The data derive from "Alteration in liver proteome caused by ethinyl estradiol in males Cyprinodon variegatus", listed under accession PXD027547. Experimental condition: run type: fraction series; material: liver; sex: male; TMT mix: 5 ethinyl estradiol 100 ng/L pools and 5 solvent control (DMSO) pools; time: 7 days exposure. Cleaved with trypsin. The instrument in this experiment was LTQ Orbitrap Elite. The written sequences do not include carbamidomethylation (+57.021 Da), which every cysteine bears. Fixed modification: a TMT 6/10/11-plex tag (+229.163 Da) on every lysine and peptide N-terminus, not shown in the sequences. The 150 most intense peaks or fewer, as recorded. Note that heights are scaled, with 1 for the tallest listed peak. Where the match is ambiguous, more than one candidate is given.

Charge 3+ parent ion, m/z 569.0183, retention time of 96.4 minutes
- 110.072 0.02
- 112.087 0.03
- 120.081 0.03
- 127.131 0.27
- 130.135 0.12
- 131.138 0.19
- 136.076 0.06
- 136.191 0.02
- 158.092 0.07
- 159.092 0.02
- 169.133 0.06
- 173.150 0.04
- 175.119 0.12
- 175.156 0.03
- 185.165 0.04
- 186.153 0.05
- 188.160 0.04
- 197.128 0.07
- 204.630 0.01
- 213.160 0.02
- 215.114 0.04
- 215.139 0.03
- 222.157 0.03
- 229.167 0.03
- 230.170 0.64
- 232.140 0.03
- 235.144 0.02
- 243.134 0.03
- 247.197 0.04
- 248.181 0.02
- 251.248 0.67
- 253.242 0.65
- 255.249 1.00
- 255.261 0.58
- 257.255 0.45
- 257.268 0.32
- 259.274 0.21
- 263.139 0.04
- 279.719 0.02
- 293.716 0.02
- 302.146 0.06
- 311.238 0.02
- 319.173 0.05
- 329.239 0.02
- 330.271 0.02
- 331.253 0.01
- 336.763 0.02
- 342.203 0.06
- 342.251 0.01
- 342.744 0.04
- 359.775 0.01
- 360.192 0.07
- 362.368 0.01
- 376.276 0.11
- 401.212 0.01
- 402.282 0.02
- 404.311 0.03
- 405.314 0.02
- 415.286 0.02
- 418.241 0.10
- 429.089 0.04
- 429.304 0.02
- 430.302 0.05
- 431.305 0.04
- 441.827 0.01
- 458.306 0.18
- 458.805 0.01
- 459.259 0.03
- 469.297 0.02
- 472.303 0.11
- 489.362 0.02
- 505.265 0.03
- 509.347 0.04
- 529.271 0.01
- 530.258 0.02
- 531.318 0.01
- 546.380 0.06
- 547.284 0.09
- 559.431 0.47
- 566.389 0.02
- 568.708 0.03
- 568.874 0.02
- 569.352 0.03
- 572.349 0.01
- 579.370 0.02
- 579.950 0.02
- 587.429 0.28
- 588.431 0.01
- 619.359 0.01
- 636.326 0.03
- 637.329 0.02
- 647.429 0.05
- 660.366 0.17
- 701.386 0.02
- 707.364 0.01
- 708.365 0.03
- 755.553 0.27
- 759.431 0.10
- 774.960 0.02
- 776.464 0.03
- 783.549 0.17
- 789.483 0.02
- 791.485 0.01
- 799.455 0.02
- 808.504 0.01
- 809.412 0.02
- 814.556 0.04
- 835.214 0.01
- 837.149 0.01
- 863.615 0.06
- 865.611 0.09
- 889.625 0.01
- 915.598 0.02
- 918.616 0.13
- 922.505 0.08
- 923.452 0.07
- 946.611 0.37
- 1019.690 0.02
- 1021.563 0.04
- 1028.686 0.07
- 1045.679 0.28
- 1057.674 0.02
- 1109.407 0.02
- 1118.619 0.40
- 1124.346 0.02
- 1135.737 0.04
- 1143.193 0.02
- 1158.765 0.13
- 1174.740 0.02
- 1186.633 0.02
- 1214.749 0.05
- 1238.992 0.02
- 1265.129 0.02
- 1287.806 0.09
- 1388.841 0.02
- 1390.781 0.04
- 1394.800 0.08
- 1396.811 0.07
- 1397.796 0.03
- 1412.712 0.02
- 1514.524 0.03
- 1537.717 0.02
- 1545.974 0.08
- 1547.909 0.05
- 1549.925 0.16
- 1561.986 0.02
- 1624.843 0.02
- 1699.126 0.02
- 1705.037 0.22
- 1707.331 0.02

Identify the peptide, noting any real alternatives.
KPVYVLEVSGR
Confidence: very high, 99%

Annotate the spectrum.
immonium R-NH3 112.087
tag reporter 127.131
tag reporter 130.135
tag reporter 131.138
immonium Y 136.076
y1-NH3 158.092
y1 175.119
y2-NH3 215.114
tag ion 230.170
y2 232.140
y3-NH3 302.146
y3 319.173
internal VLE 342.203
b2^2 342.744
internal PVY 360.192
y4-NH3 401.212
y4 418.241
internal PVYV 459.259
internal YVLE 505.265
y5-H2O 529.271
y5-NH3 530.258
y5 547.284
a1 559.431
b1 587.429
b1 isotope 588.431
y6 660.366
internal PVYVLE 701.386
a3 755.553
y7 759.431
b3 783.549
a4 918.616
y8 922.505
b4 946.611
y9 1021.563
b5 1045.679
y10 1118.619
b6 1158.765
b7 1287.806
parent 1705.037
Apparently also in the isolation window: KINELTGIK, charge 3, m/z 568.37; its peaks: y1 376.276, y2 489.362, y3 546.380, y4 647.429, b3 814.556, b7 1214.749